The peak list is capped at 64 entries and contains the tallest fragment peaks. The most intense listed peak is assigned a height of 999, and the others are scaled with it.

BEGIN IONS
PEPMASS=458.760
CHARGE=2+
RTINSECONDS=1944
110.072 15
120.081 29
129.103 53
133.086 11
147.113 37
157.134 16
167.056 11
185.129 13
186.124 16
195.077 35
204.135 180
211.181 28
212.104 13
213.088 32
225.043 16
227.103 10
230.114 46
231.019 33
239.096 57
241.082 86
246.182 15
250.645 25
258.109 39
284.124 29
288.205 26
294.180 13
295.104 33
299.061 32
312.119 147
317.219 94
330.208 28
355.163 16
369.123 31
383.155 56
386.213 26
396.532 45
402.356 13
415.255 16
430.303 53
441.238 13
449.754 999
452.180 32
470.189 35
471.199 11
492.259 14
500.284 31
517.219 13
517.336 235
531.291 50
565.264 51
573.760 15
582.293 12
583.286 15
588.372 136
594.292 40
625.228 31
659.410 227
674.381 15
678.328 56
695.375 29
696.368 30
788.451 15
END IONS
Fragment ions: 147.113 is y1 | 204.135 is y2 | 317.219 is y3 | 430.303 is y4 | 517.336 is y5 | 588.372 is y6 | 659.410 is y7 | 330.208 is y7²⁺ | 788.451 is y8 | 258.109 is b2 | 129.103 is y1-H2O | 186.124 is y2-H2O | 386.213 is y8-NH3²⁺ | 241.082 is b2-NH3 | 312.119 is b3-NH3 | 383.155 is b4-NH3 | 470.189 is b5-NH3 | 582.293 is b6-H2O | 695.375 is b7-H2O | 230.114 is a2 | 449.754 is p-H2O²⁺
Ranking:
#1 QEAASLLGK, probability 99%
Monoisotopic mass: 915.5025 Da; Cleavages seen: 8 of 8

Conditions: Source organism: Homo sapiens. Fragmentation mode: HCD.